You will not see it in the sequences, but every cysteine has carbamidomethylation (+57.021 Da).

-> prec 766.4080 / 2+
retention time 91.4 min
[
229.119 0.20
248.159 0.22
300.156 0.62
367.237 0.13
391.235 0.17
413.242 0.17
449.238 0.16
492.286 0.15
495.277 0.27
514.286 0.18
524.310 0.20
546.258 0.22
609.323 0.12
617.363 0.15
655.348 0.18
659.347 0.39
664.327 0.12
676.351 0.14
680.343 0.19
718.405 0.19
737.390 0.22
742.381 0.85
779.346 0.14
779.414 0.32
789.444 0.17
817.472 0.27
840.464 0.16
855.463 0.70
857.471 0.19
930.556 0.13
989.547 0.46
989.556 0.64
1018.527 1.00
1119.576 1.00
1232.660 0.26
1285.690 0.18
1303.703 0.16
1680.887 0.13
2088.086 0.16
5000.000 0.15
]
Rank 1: DLALTYISMYITK
Confidence: confident
Could also be: none close
Bonds covered: 9 of 12 | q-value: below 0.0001 | Residues whose order the peaks leave open: D1-L2, Y10-I11, T12-K13
Matched peaks:
1018.527 y8
1119.576 y9
742.381 y6
855.463 y7
300.156 b3
659.347 b6-H2O
1232.660 y10
248.159 y2
229.119 b2
524.310 y4
514.286 b5
655.348 y5
1285.690 y11-H2O
413.242 b4
1303.703 y11
449.238 ALTY internal

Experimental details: This one is from Adineta vaga. Conditions of this sample: material: whole animal soluble protein extract. The peptides result from digestion with trypsin. Spectra were acquired on timsTOF Pro.